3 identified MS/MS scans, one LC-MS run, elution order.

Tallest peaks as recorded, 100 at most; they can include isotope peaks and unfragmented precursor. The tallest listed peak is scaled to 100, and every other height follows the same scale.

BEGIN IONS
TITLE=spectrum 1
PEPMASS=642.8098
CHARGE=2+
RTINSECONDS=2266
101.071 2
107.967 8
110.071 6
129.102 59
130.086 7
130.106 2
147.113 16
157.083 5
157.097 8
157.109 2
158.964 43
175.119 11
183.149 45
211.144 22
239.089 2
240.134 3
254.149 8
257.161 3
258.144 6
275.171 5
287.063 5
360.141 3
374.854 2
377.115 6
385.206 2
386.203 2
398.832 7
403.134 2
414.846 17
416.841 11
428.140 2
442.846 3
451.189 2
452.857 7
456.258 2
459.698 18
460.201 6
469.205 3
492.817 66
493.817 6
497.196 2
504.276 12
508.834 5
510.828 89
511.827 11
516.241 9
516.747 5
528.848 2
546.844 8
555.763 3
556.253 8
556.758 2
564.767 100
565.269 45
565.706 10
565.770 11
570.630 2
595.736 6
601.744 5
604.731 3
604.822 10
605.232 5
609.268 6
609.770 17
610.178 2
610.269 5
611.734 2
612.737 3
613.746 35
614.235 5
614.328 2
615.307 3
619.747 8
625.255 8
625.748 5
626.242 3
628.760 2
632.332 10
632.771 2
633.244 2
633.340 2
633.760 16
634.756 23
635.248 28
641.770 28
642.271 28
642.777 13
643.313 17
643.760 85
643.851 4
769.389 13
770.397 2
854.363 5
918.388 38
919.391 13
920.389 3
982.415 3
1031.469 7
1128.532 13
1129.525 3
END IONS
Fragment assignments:
147.113 → y1
275.171 → y2
504.276 → y4
632.332 → y5
769.389 → y6
385.206 → y6²⁺
918.388 → y7
459.698 → y7²⁺
1031.469 → y8
516.241 → y8²⁺
1128.532 → y9
564.767 → y9²⁺
157.097 → b2
254.149 → b3
130.086 → y1-NH3
257.161 → y2-H2O
258.144 → y2-NH3
386.203 → y3-NH3
614.328 → y5-H2O
615.307 → y5-NH3
451.189 → y7-NH3²⁺
555.763 → y9-H2O²⁺
556.253 → y9-NH3²⁺
129.102 → a2
360.141 → internal PIC[+45.9877]
497.196 → internal PIC[+45.9877]H
625.255 → internal PIC[+45.9877]HQ
101.071 → immonium Q
110.071 → immonium H
130.106 → a2 isotope
460.201 → y7²⁺ isotope
516.747 → y8²⁺ isotope
556.758 → y9-NH3²⁺ isotope
565.269 → y9²⁺ isotope
565.770 → y9²⁺ 2nd isotope
633.340 → y5 isotope
770.397 → y6 isotope
919.391 → y7 isotope
920.389 → y7 2nd isotope
Candidates:
1. GVPIC[+45.9877]HQTQQK (0.90)
Observed mass: 1283.605 Da

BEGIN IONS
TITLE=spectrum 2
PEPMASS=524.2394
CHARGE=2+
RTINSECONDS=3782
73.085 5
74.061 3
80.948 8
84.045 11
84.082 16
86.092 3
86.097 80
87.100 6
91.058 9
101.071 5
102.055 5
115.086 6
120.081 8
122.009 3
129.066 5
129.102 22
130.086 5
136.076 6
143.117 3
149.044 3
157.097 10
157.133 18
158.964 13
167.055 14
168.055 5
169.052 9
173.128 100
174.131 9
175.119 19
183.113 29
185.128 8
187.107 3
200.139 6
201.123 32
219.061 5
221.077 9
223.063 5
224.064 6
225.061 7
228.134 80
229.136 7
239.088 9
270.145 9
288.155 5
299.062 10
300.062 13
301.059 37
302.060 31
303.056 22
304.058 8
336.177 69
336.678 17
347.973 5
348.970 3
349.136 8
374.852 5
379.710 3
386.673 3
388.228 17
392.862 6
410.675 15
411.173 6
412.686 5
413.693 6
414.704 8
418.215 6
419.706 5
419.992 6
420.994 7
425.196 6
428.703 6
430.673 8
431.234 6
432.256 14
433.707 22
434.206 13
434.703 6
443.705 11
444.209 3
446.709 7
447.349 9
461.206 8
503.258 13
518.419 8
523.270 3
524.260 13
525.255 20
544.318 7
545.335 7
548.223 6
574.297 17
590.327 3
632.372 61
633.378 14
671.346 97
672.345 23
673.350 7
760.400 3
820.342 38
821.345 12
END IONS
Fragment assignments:
175.119 → y1
388.228 → y3
503.258 → y4
574.297 → y5
671.346 → y6
336.177 → y6²⁺
820.342 → y7
410.675 → y7²⁺
129.066 → b2
228.134 → b3
101.071 → a2
200.139 → a3
229.136 → b3 isotope
336.678 → y6²⁺ isotope
411.173 → y7²⁺ isotope
672.345 → y6 isotope
673.350 → y6 2nd isotope
821.345 → y7 isotope
Candidates:
1. AGVC[+45.9877]PADNVR (0.90)
Observed mass: 1046.464 Da

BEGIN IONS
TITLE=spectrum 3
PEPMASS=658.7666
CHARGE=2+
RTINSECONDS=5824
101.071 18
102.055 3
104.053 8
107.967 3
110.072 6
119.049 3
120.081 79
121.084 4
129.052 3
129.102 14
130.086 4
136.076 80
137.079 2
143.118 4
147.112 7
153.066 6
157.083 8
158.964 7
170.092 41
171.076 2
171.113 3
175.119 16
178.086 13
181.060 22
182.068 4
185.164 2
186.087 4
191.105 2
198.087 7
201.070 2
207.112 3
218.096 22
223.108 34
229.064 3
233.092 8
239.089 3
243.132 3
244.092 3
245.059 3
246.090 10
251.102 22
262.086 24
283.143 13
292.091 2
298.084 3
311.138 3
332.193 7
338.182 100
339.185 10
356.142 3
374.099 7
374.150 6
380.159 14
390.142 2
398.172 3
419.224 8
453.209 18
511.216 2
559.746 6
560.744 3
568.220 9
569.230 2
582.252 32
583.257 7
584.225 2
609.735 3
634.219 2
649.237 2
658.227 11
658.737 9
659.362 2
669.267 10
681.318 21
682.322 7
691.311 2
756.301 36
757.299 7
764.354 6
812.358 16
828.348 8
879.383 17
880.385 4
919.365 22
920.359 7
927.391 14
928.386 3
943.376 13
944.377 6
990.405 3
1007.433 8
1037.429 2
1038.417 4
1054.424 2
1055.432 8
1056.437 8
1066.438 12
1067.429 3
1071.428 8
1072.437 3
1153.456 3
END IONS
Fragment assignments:
147.112 → y1
332.193 → y3
419.224 → y4
568.220 → y5
669.267 → y6
756.301 → y7
919.365 → y8
1066.438 → y9
1153.456 → y10
251.102 → b2
398.172 → b3
129.102 → y1-H2O
130.086 → y1-NH3
233.092 → b2-H2O
380.159 → b3-H2O
223.108 → a2
101.071 → immonium Q
120.081 → immonium F
136.076 → immonium Y
121.084 → immonium F isotope
137.079 → immonium Y isotope
757.299 → y7 isotope
Candidates:
1. YSFYSTC[+45.9877]SGQK (0.90)
Observed mass: 1315.519 Da
Another precursor seems to contribute: NMQDM(+15.99)VEDYR (2+, m/z 658.77): y1 175.119, b2 246.090, y2 338.182, b3 374.150, y3 453.209, y4 582.252, y5 681.318, y7 943.376

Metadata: The protease used was trypsin. The measurements used Q Exactive as the mass spectrometer and HCD for fragmentation.